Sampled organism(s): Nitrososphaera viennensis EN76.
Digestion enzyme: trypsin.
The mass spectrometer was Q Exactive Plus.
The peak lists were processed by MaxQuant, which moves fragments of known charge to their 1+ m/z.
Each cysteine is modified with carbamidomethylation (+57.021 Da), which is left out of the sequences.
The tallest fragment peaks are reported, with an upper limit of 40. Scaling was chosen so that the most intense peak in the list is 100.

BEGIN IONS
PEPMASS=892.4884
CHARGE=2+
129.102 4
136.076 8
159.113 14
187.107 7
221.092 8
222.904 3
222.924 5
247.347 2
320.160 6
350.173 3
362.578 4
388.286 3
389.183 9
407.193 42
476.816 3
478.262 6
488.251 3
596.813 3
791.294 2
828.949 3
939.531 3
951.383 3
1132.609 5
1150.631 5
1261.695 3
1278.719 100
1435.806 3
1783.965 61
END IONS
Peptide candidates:
* SVYGVPELHREEIKK 90%
PTMs: none; Chemical formula: C80H130N22O24; Error: -0.3 ppm; Share of listed intensity explained: 86%; Bonds covered: 6 of 14; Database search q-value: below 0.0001; Residues whose order the peaks leave open: S1-V2, P6-L8, H9-E12, I13-K15
Fragment assignments:
388.286 y3
939.531 y7
1278.719 y10
187.107 b2
350.173 b3
407.193 b4
129.102 y1-H2O
1261.695 y10-NH3
389.183 b4-H2O
488.251 b5-H2O
159.113 a2
1783.965 precursor
221.092 internal-YG
320.160 internal-VYG
136.076 Y immonium